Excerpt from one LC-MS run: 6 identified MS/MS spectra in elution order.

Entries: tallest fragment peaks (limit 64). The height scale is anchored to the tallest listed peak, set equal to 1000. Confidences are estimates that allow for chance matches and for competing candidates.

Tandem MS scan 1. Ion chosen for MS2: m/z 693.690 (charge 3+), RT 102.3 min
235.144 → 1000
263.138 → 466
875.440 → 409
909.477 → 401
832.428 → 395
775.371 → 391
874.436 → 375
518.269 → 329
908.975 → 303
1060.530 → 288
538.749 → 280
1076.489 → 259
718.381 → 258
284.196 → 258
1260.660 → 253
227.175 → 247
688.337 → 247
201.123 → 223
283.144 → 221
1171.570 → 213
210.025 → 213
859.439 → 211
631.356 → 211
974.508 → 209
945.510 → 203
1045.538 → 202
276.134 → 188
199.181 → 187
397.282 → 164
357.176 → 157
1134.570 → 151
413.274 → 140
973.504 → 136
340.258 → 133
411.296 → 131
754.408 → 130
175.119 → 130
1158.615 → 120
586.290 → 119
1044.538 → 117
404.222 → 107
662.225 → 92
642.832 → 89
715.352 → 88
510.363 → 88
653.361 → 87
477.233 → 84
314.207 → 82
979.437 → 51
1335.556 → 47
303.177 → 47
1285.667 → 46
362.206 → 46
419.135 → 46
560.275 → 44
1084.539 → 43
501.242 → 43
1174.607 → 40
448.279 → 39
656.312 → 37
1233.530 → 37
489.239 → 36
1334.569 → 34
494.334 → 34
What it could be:
  YVVDVDKSIDINSLNTGAR: 90%
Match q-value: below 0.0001
Protein match: 26S proteasome regulatory subunit 8 (rpt-6, Q9XTT9)
Annotation: y(1) at 175.119; y(3) at 303.177; y(4) at 404.222; y(5) at 518.269; y(6) at 631.356; y(7) at 718.381; y(8) at 832.428; y(9) at 945.510; y(10) at 1060.530; y(12) at 1260.660; y(16)^2+ at 859.439; y(17)^2+ at 908.975; b(2) at 263.138; b(3) at 362.206; b(4) at 477.233; b(10) at 1134.570; y(5)-17 at 501.242; a(2) at 235.144; y(17)^2+ iso1 at 909.477
Likely co-fragmented peptide: LLLAVVSGAAAQDR (2+, m/z 692.40): b(2) at 227.175; b(3) at 340.258; b(4) at 411.296; y(4) at 489.239; b(5) at 510.363; y(5) at 560.275; y(7) at 688.337; y(8) at 775.371; y(9) at 874.436; y(10) at 973.504; y(11) at 1044.538

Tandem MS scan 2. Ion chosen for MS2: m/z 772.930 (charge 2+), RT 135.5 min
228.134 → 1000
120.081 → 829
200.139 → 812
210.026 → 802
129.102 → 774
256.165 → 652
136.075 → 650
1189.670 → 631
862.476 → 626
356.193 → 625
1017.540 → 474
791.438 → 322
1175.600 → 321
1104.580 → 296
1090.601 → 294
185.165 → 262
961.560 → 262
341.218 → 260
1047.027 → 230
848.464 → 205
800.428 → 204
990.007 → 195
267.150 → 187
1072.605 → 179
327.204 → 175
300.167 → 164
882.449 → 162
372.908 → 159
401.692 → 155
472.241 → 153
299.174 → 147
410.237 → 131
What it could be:
  NLQVELATLESTVK: 90%
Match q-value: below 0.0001
Protein match: EHS-1 (ehs-1, Q9BIF4)
Annotation: y(8) at 848.464; y(9) at 961.560; y(10) at 1090.601; y(11) at 1189.670; b(2) at 228.134; b(3) at 356.193; y(1)-18 at 129.102; a(2) at 200.139; internal-LQV at 341.218

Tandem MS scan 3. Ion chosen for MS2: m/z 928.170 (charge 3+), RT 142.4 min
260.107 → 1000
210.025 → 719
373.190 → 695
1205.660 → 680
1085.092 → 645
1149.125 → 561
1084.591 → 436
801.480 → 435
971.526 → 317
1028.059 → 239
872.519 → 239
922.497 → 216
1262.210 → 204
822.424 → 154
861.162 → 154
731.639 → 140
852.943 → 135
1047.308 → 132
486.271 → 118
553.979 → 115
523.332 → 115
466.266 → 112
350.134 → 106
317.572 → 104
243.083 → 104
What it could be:
  MQLLEIITHDGTSKETLATAAQLGLK: 90%
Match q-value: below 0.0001
Annotation: y(8) at 801.480; y(9) at 872.519; y(19)^2+ at 971.526; y(20)^2+ at 1028.059; y(21)^2+ at 1084.591; y(22)^2+ at 1149.125; y(23)^2+ at 1205.660; y(24)^2+ at 1262.210; b(2) at 260.107; b(3) at 373.190; b(4) at 486.271; b(2)-17 at 243.083; precursor-17^3+ at 922.497; y(21)^2+ iso1 at 1085.092

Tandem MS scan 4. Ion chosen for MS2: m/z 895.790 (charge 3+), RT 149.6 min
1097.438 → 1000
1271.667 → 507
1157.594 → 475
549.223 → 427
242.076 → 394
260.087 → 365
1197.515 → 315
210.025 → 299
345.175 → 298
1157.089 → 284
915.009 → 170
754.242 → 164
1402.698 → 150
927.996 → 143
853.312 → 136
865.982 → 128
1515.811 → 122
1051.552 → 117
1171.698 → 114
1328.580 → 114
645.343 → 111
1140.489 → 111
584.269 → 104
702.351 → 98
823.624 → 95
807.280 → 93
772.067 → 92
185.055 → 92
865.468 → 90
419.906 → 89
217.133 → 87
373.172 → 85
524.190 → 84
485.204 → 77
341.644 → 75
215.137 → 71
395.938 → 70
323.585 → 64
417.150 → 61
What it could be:
  DSGLPDNSAVLTIMPVTLDTPMNRK: 90%
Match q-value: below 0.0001
Protein match: Dihydropteridine reductase (qdpr-1, Q9XVJ3)
Annotation: y(5) at 645.343; y(11) at 1271.667; y(12) at 1402.698; y(13) at 1515.811; y(15)^2+ at 865.468; y(16)^2+ at 915.009; y(21)^2+ at 1157.089; b(3) at 260.087; b(4) at 373.172; y(10)-17 at 1157.594; b(2)-18 at 185.055; b(3)-18 at 242.076; a(4) at 345.175; internal-PDNSAV at 584.269

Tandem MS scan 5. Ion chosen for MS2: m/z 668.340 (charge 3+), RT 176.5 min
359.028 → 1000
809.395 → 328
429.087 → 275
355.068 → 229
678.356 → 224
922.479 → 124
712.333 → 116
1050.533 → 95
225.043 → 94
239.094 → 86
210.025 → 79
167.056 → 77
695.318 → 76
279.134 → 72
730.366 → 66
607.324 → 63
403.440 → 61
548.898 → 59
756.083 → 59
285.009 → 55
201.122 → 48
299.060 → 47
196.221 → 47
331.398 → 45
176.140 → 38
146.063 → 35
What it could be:
  QHAFVELQQLMATLMSR: 90%
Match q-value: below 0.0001
Protein match: Protein lin-41 (lin-41, Q9U489)
Annotation: y(5) at 607.324; y(6) at 678.356; y(7) at 809.395; y(8) at 922.479; y(9) at 1050.533; b(6) at 712.333; b(6)-17 at 695.318

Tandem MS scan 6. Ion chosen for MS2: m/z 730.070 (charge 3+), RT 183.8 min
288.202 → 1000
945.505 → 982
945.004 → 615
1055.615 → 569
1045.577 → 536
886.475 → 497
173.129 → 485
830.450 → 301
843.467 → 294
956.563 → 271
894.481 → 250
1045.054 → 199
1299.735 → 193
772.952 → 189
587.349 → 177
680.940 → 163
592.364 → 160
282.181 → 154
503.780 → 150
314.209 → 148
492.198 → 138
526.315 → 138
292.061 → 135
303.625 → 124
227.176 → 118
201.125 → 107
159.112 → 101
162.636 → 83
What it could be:
  VSITQDFVDKVLQQAIDLR: 99%
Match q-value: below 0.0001
Protein match: Kinetochore-associated protein rod-1 (rod-1, Q20849)
Annotation: y(2) at 288.202; y(5) at 587.349; y(7) at 843.467; y(8) at 956.563; y(9) at 1055.615; y(10)^2+ at 592.364; y(13)^2+ at 772.952; y(14)^2+ at 830.450; y(15)^2+ at 894.481; y(16)^2+ at 945.004; y(18)^2+ at 1045.054; b(3)-18 at 282.181; a(2) at 159.112; y(16)^2+ iso1 at 945.505

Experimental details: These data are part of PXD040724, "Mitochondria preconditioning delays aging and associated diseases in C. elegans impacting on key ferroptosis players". The origin of the sample is Caenorhabditis elegans. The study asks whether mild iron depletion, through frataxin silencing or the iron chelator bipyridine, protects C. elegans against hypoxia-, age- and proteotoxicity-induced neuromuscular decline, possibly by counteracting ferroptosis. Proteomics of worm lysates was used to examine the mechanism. The proteins had been digested by trypsin. Source instrument: Q Exactive.